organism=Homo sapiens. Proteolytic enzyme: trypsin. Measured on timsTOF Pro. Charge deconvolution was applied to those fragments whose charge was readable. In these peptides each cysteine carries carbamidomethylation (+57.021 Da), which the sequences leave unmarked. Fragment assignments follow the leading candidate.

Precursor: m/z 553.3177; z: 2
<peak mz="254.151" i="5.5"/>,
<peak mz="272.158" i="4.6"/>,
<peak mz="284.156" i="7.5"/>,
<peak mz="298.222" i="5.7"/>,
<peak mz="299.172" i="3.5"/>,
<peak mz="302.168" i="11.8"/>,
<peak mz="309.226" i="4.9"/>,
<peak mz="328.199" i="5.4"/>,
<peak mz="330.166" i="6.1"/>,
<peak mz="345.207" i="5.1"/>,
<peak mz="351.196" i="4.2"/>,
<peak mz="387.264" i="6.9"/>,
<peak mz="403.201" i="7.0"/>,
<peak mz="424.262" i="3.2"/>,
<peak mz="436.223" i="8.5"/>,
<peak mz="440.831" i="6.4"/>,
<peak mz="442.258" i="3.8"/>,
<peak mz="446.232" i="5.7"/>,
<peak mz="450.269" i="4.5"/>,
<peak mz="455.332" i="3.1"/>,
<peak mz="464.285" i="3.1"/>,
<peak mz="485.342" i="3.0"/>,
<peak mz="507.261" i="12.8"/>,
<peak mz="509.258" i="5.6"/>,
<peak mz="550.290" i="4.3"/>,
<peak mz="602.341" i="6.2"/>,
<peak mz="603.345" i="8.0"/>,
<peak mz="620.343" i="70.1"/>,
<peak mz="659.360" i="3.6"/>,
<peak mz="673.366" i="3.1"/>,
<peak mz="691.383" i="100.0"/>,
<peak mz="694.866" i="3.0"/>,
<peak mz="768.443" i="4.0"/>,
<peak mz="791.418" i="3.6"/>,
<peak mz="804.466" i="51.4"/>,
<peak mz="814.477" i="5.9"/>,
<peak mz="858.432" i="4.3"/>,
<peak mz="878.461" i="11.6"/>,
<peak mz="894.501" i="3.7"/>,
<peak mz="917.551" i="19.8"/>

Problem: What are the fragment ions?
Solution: y(4) (436.223), y(5) (507.261), y(6) (620.343), y(7) (691.383), y(8) (804.466), y(9) (917.551), b(3) (302.168), y(7)-H2O (673.366), y(9)-H2O(2+) (450.269), int(LASM) (403.201)

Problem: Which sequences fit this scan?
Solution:
1) STLLALASMAK (confidence 99%)

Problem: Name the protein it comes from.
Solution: Calponin-1 (CNN1, P51911), residues 122 to 132.